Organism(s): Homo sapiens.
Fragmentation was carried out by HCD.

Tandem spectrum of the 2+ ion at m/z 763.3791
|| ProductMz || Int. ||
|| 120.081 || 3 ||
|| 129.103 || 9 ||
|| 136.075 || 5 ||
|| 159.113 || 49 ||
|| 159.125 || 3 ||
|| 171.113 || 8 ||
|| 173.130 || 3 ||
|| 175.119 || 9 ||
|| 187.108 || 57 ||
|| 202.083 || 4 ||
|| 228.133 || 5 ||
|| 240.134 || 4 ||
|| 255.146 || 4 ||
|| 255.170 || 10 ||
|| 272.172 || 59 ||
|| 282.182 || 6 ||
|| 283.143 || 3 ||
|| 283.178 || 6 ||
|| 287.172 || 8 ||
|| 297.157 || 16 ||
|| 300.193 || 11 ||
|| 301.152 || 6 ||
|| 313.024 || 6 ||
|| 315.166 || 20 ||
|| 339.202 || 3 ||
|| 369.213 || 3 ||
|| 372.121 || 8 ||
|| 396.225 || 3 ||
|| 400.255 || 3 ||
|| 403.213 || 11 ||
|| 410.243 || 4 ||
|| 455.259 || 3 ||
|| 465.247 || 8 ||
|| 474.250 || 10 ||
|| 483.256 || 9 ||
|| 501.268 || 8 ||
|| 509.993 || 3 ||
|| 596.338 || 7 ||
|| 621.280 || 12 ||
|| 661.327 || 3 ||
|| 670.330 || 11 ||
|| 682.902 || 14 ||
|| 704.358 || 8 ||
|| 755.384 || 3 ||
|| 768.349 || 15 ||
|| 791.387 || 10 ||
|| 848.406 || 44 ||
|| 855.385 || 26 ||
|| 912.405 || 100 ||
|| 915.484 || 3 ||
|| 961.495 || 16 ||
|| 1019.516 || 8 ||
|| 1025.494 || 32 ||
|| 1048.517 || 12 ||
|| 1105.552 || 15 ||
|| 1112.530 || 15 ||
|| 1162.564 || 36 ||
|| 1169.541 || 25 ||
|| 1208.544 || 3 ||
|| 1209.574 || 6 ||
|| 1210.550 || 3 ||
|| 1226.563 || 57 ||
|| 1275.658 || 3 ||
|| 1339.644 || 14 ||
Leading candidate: SVIGGSLGSFM(+15.99)AMPR [99%]
Modifications: oxidation on M11
Molecular formula: C65H108N18O20S2
Theoretical neutral mass: 1524.7429 Da
Mass error: +0.5 ppm
Matched intensity: 82%
Bond coverage: 13 of 14
Protein match: Cyclin-dependent kinase 17 (CDK17, Q00537)
Precursor neutral mass: 1524.744 Da
Residues the ladder does not order: S1-V2
Ions assigned:
y8 912.41
y2 272.17
y12 1226.56
b2 187.11
a2 159.11
y8-CH4SO 848.41
y12-CH4SO 1162.56
y9 1025.49
y7 855.39
y11 1169.54
internal-IGGS 315.17
y9-CH4SO 961.50
y10 1112.53
y11-CH4SO 1105.55
y6 768.35
y13 1339.64
y5 621.28
b3 300.19
y3 403.21
y13^2 670.33
y7-CH4SO 791.39
y4 474.25
y1 175.12
b6-H2O 483.26
b6 501.27
y6-CH4SO 704.36
internal-IG 171.11
b7-H2O 596.34
b3-H2O 282.18
internal-IGG 228.13
internal-GGS 202.08
y2-NH3 255.15
y13-CH4SO 1275.66
y12-H2O 1208.54
immonium F 120.08
y13-H2O^2 661.33
b4-H2O 339.20
b5-H2O 396.23